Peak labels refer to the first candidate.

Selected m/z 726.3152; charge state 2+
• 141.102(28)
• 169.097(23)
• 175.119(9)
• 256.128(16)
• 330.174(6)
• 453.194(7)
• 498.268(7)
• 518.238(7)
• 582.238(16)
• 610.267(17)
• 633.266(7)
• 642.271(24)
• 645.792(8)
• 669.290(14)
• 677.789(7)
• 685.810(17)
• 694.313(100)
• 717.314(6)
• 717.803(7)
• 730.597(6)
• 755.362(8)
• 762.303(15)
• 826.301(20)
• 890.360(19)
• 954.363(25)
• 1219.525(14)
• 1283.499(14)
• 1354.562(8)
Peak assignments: parent-CH4SO++ at 694.313, a2+ at 141.102, y7+ at 954.363, y9++ at 642.271, b2+ at 169.097, y6+ at 826.301, y7-CH4SO+ at 890.360, y9-CH4SO++ at 610.267, y4+ at 582.238, b3+ at 256.128, y6-CH4SO+ at 762.303, y1+ at 175.119, y10-CH4SO++ at 645.792, y10+ at 1354.562, b6+ at 755.362, y3+ at 453.194, y4-CH4SO+ at 518.238, parent-NH3++ at 717.803, y10++ at 677.789, b4+ at 498.268, y9-H2O++ at 633.266, parent-H2O++ at 717.314, internal-SK(gg) at 330.174
Candidates:
#1 PASK(gg)QEDEMM(ox)R	55%
#2 PASK(gg)QEDEM(ox)MR	40%
Too few site-determining ions to place the modification firmly.
Organism: Mus musculus

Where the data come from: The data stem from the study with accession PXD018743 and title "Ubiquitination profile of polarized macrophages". The sample was prepared from Mus musculus. Sample details: material: macrophages; treatment: interleukin-4; extract: K-ε-GG ubiquitin remnant peptide enrichment. For digestion, trypsin was used. Precursors were fragmented using HCD; instrument: Q Exactive.